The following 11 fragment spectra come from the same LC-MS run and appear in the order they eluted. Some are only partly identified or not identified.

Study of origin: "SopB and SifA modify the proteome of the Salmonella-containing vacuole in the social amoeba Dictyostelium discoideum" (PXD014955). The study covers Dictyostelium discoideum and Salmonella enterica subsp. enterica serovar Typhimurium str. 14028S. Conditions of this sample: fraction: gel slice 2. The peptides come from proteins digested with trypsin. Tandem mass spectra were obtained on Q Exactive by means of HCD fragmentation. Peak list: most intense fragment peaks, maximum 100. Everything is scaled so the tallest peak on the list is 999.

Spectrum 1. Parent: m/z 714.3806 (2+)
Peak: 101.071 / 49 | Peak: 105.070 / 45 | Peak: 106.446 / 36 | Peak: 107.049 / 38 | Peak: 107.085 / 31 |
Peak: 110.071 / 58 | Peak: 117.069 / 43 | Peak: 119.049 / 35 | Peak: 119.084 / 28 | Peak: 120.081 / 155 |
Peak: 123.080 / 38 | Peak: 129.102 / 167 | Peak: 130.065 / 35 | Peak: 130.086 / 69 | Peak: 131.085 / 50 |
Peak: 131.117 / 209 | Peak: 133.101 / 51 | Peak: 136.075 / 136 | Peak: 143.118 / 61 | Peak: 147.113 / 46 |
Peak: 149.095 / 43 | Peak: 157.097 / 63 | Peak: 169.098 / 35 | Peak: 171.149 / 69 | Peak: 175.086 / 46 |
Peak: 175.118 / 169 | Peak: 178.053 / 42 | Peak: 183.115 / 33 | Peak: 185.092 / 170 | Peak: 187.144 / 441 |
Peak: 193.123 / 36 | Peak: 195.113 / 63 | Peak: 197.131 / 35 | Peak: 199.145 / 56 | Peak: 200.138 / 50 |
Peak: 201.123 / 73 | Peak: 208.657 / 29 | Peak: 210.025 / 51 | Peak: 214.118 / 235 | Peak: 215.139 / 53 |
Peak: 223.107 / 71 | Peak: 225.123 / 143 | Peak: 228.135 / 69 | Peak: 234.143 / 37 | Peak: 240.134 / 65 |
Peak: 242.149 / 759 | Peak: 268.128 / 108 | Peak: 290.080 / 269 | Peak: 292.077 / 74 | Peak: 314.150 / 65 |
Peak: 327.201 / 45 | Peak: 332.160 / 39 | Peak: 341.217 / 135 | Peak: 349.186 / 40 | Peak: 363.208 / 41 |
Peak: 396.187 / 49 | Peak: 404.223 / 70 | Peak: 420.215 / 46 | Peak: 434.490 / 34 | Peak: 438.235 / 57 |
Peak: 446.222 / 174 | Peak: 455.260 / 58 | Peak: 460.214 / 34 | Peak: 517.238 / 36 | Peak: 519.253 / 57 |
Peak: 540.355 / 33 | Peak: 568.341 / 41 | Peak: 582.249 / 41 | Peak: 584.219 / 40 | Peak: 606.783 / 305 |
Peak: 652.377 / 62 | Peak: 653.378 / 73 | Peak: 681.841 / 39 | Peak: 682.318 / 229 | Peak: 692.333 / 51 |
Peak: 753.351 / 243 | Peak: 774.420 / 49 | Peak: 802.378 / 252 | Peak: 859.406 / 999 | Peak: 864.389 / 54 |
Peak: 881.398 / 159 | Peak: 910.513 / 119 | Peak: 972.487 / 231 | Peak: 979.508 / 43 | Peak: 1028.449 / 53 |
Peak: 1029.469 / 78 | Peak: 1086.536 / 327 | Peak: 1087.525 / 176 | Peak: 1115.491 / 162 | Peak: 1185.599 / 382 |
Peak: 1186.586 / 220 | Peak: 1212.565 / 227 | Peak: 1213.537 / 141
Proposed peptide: LQVNIGPQEIC[Carbamidomethyl]R at M+1
Posterior probability: 99%
Alternative assignments: -
Modifications: carbamidomethylation on C11; Bond coverage: 7 of 11; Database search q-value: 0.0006; Precursor neutral mass: 1426.747 Da (M+1 peak)
Assigned peaks:
m/z 101.07: immonium Q
m/z 175.12: y1
m/z 225.12: b2-NH3
m/z 242.15: b2
m/z 327.20: internal VNI
m/z 341.22: b3
m/z 438.24: b4-NH3
m/z 455.26: b4
m/z 568.34: b5
m/z 802.38: y6
m/z 859.41: y7
m/z 972.49: y8
m/z 979.51: b9
m/z 1086.54: y9
m/z 1185.60: y10

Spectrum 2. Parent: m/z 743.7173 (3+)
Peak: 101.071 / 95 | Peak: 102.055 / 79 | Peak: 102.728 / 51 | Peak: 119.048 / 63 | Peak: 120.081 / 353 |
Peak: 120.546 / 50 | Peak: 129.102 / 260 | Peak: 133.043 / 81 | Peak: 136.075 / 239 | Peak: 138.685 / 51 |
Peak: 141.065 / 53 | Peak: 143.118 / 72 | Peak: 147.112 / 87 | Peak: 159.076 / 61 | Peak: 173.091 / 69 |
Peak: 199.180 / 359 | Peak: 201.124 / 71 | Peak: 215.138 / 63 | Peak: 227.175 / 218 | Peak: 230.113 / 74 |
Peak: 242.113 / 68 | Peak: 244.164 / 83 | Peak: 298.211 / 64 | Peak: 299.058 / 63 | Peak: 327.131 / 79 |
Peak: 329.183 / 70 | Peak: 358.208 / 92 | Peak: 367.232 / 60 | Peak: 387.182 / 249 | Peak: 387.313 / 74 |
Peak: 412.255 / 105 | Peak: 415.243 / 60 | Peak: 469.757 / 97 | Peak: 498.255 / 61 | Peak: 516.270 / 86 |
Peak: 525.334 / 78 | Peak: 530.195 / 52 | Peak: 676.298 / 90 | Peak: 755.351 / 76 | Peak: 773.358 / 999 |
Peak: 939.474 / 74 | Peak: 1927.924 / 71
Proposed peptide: IIALNLC[Carbamidomethyl]SALTGTQPC[Carbamidomethyl]GTNPK
Posterior probability: 90%
Alternative assignments: -
Modifications: carbamidomethylation on C7 and carbamidomethylation on C16; Bond coverage: 9 of 20; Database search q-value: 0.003; Precursor neutral mass: 2228.130 Da
Assigned peaks:
m/z 101.07: immonium Q
m/z 129.10: y1-H2O
m/z 133.04: immonium C(cam)
m/z 141.07: internal SA-H2O
m/z 147.11: y1
m/z 159.08: internal SA
m/z 199.18: a2
m/z 215.14: internal LT
m/z 227.18: b2
m/z 230.11: internal TQ
m/z 244.16: y2
m/z 298.21: b3
m/z 358.21: y3
m/z 387.18: y7^2
m/z 412.26: internal IALN
m/z 516.27: y5
m/z 525.33: b5
m/z 676.30: y6
m/z 755.35: y7-H2O
m/z 773.36: y7

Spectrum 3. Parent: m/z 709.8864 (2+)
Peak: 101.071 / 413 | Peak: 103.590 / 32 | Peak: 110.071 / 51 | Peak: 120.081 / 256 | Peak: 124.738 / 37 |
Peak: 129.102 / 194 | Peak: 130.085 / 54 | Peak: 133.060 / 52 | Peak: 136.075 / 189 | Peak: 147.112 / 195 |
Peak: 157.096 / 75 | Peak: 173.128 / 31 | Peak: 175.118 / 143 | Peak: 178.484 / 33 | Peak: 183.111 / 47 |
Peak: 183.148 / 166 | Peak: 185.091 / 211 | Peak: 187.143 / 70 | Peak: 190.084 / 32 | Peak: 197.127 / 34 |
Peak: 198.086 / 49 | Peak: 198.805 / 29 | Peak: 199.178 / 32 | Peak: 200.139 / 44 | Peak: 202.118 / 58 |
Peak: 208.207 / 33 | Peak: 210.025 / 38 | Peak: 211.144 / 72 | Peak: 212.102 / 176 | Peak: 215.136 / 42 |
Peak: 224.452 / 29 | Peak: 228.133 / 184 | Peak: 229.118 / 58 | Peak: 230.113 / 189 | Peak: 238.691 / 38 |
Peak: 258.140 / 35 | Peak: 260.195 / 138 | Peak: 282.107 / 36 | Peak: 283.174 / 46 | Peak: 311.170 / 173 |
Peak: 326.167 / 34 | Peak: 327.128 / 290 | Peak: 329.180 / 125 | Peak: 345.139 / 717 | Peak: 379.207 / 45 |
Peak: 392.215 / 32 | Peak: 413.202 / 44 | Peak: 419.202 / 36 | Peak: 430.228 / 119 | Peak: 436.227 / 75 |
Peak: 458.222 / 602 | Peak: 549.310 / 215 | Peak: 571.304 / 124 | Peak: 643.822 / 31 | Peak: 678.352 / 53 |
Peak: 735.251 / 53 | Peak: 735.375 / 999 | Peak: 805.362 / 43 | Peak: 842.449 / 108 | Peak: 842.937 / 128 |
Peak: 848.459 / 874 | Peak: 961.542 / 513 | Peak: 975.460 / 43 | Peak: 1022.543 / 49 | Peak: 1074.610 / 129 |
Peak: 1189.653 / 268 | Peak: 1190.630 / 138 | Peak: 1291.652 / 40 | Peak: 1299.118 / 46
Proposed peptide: [Carbamidomethyl]-ATDLLIGELGGFR
Posterior probability: 75%
Alternative assignments: -
Precursor neutral mass: 1417.758 Da
Assigned peaks:
m/z 101.07: a1
m/z 120.08: immonium F
m/z 175.12: y1
m/z 202.12: a2
m/z 212.10: b2-H2O
m/z 228.13: internal LGG
m/z 229.12: internal DL
m/z 230.11: b2
m/z 327.13: b3-H2O
m/z 345.14: b3
m/z 379.21: y3
m/z 419.20: y4-NH3
m/z 430.23: a4
m/z 436.23: y4
m/z 458.22: b4
m/z 549.31: y5
m/z 571.30: b5
m/z 678.35: y6
m/z 735.38: y7
m/z 848.46: y8
m/z 961.54: y9
m/z 1022.54: b10-H2O
m/z 1189.65: y11

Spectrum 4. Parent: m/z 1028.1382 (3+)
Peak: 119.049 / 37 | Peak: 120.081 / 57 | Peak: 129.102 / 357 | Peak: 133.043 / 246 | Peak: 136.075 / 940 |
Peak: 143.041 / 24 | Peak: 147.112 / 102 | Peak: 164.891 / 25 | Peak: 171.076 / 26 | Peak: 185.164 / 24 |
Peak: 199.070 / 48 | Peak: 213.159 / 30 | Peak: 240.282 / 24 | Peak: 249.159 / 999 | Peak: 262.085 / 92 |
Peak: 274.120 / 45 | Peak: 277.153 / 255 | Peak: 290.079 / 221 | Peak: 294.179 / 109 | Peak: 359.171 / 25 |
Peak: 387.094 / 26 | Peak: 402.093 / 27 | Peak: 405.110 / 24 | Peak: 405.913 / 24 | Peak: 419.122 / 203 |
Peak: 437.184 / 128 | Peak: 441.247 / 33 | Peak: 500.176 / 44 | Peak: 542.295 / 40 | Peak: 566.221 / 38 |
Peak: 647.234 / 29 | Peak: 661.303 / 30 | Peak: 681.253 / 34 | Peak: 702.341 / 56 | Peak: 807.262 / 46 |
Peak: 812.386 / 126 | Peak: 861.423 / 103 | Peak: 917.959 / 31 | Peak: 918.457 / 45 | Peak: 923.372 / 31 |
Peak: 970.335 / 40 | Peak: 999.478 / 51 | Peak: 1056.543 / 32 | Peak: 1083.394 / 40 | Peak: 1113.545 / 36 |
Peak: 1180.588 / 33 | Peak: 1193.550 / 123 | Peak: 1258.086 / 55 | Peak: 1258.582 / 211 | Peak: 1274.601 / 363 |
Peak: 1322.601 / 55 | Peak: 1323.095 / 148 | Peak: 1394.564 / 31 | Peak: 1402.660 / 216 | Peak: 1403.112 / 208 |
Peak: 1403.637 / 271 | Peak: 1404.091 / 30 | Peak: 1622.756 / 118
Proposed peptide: YIC[Carbamidomethyl]EEC[Carbamidomethyl]DLYLVGYKPNEYTQTFFK at M+2
Posterior probability: 95%
Alternative assignments: -
Modifications: carbamidomethylation on C3 and carbamidomethylation on C6; Bond coverage: 15 of 23; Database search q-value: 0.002; Precursor neutral mass: 3081.393 Da (M+2 peak)
Assigned peaks:
m/z 120.08: immonium F
m/z 129.10: y1-H2O
m/z 133.04: immonium C(cam)
m/z 136.08: immonium Y
m/z 147.11: y1
m/z 185.16: internal LV-CO
m/z 213.16: internal LV
m/z 249.16: a2
m/z 262.09: internal C[Carbamidomethyl]E-CO
m/z 274.12: internal IC[Carbamidomethyl]
m/z 277.15: b2
m/z 290.08: internal C[Carbamidomethyl]E
m/z 294.18: y2
m/z 419.12: internal C[Carbamidomethyl]EE
m/z 437.18: b3
m/z 441.25: y3
m/z 542.30: y4
m/z 566.22: b4
m/z 861.42: y14^2
m/z 917.96: y15^2
m/z 918.46: y15^2 iso1
m/z 970.34: b7
m/z 999.48: y16^2
m/z 1083.39: b8
m/z 1113.55: y18^2
m/z 1193.55: y19^2
m/z 1258.09: y20^2
m/z 1258.58: y20^2 iso1
m/z 1274.60: y10
m/z 1322.60: y21^2
m/z 1323.10: y21^2 iso1
m/z 1622.76: y13

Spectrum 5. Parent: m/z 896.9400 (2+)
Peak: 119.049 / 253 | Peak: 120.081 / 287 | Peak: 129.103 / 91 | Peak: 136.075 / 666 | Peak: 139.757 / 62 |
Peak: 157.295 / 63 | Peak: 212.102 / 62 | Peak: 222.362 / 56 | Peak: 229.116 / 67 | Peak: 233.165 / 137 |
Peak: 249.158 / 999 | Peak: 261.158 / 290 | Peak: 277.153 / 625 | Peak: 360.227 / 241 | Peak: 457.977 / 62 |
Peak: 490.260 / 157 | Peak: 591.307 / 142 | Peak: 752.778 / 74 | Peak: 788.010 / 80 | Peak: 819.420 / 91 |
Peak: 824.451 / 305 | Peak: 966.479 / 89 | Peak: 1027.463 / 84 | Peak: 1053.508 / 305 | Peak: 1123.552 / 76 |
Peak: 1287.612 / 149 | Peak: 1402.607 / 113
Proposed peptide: LYLDSFSFDLTSQQK at M+1
Posterior probability: 90%
Alternative assignments: -
Modifications: none; Bond coverage: 7 of 14; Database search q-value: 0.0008; Precursor neutral mass: 1791.865 Da (M+1 peak)
Assigned peaks:
m/z 120.08: immonium F
m/z 129.10: y1-H2O
m/z 136.08: immonium Y
m/z 229.12: internal LD
m/z 249.16: a2
m/z 277.15: b2
m/z 490.26: y4
m/z 591.31: y5
m/z 819.42: y7
m/z 966.48: y8
m/z 1053.51: y9
m/z 1287.61: y11

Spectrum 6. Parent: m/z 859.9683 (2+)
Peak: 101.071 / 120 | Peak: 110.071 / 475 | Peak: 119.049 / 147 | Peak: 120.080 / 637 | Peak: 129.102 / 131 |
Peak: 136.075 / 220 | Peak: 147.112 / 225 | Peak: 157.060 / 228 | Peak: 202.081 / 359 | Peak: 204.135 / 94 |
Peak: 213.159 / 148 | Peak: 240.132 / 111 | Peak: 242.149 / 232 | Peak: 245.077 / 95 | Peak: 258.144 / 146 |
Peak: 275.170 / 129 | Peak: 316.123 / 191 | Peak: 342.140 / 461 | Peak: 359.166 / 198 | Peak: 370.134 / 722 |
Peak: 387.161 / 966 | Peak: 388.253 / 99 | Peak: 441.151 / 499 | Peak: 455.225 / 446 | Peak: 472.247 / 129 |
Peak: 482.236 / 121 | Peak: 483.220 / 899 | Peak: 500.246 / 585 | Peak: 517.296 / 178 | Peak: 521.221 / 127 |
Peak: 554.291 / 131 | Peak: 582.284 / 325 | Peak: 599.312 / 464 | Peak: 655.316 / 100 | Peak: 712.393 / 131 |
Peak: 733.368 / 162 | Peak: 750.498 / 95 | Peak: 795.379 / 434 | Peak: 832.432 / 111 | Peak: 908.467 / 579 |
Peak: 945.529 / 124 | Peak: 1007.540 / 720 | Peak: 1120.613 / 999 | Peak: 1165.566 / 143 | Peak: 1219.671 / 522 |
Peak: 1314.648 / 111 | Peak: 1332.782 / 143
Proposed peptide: not identified
Precursor neutral mass: 1717.922 Da

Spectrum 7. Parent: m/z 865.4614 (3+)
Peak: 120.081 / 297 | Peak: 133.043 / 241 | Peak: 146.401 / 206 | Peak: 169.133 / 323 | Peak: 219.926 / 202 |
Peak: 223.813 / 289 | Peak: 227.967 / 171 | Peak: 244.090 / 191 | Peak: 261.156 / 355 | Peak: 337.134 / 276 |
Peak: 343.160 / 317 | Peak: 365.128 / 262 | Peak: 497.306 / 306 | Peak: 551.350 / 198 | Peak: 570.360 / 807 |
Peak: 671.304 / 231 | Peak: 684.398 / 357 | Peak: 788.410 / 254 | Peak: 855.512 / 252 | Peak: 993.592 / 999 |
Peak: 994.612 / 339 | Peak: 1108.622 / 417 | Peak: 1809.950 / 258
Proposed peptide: FGC[Carbamidomethyl]PLLVQDVENIDPVLNPVLNK at M+1
Posterior probability: 90%
Alternative assignments: -
Modifications: carbamidomethylation on C3; Bond coverage: 6 of 22; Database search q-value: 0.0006; Precursor neutral mass: 2593.362 Da (M+1 peak)
Assigned peaks:
m/z 120.08: immonium F
m/z 133.04: immonium C(cam)
m/z 244.09: internal QD
m/z 261.16: y2
m/z 337.13: a3
m/z 343.16: internal VQD
m/z 365.13: b3
m/z 497.31: y9^2
m/z 551.35: internal PLLVQ
m/z 570.36: y5
m/z 684.40: y6
m/z 993.59: y9
m/z 1108.62: y10

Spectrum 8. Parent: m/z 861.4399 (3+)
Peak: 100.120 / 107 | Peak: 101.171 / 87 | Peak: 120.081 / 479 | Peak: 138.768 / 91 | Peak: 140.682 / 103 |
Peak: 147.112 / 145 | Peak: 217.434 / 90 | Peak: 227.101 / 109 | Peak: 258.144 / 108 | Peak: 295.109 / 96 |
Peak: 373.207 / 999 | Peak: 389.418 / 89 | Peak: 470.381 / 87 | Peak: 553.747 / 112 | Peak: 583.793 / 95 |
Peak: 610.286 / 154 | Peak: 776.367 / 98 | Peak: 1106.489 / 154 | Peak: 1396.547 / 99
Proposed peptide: FM[Oxidation]NELNNNLIFELVNSSVIPEK at M+2
Posterior probability: 60%
Alternative assignments: -
Precursor neutral mass: 2581.298 Da (M+2 peak)
Assigned peaks:
m/z 120.08: immonium F
m/z 147.11: y1
m/z 227.10: internal PE
m/z 258.14: y2-H2O
m/z 295.11: b2
m/z 373.21: y3
m/z 1106.49: b9

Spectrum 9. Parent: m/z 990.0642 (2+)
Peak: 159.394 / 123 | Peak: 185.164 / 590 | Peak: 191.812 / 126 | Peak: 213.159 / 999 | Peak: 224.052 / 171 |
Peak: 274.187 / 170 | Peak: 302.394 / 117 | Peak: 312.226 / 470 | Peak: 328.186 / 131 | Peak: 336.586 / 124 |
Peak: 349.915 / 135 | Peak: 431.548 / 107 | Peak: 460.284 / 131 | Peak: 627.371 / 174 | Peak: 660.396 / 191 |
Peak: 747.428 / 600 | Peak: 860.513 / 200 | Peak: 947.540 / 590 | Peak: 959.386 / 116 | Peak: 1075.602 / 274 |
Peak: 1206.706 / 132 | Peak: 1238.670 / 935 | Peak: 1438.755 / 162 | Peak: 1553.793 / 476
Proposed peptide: LVVIDSLYQSLSSLSVVR at M+1
Posterior probability: 99%
Alternative assignments: -
Modifications: none; Bond coverage: 13 of 17; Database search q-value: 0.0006; Precursor neutral mass: 1978.114 Da (M+1 peak)
Assigned peaks:
m/z 185.16: a2
m/z 213.16: b2
m/z 274.19: y2
m/z 312.23: b3
m/z 328.19: internal VID
m/z 460.28: y4
m/z 627.37: b6
m/z 660.40: y6
m/z 747.43: y7
m/z 860.51: y8
m/z 947.54: y9
m/z 1075.60: y10
m/z 1238.67: y11
m/z 1438.76: y13
m/z 1553.79: y14

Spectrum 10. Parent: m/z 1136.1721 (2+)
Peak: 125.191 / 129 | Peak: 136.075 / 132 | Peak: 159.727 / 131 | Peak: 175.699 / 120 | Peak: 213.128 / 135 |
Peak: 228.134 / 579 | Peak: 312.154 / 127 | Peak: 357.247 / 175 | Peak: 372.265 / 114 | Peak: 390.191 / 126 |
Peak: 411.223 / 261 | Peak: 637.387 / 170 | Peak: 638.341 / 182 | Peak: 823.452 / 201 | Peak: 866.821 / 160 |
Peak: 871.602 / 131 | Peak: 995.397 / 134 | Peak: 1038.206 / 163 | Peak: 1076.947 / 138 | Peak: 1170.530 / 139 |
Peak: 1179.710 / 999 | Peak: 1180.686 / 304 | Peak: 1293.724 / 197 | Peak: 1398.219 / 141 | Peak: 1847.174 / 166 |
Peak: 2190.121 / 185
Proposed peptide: LNIPVDVILNPPVSLSELPLK at M+1
Posterior probability: 60%
Alternative assignments: -
Precursor neutral mass: 2270.330 Da (M+1 peak)
Assigned peaks:
m/z 228.13: b2
m/z 312.15: internal PVD
m/z 357.25: y3
m/z 411.22: internal PVDV
m/z 1179.71: y11
m/z 1293.72: y12

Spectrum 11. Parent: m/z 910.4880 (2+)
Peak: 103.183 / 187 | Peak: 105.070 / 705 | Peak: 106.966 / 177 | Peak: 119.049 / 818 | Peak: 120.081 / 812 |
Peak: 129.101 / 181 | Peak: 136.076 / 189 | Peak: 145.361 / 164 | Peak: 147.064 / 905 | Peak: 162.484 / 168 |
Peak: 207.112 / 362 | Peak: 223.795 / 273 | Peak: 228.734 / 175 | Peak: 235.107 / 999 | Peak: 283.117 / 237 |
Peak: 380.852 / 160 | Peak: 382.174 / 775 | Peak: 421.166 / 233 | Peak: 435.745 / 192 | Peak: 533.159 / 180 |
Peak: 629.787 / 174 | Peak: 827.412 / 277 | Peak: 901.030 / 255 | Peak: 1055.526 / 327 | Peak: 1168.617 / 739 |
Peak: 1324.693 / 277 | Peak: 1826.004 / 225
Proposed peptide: AYFIGVLDISGFEIFK at M+1
Posterior probability: 90%
Alternative assignments: -
Modifications: none; Bond coverage: 6 of 15; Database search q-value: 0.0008; Precursor neutral mass: 1818.961 Da (M+1 peak)
Assigned peaks:
m/z 120.08: immonium F
m/z 129.10: y1-H2O
m/z 136.08: immonium Y
m/z 207.11: a2
m/z 235.11: b2
m/z 382.17: b3
m/z 421.17: internal SGFE
m/z 827.41: y7
m/z 1055.53: y9
m/z 1168.62: y10
m/z 1324.69: y12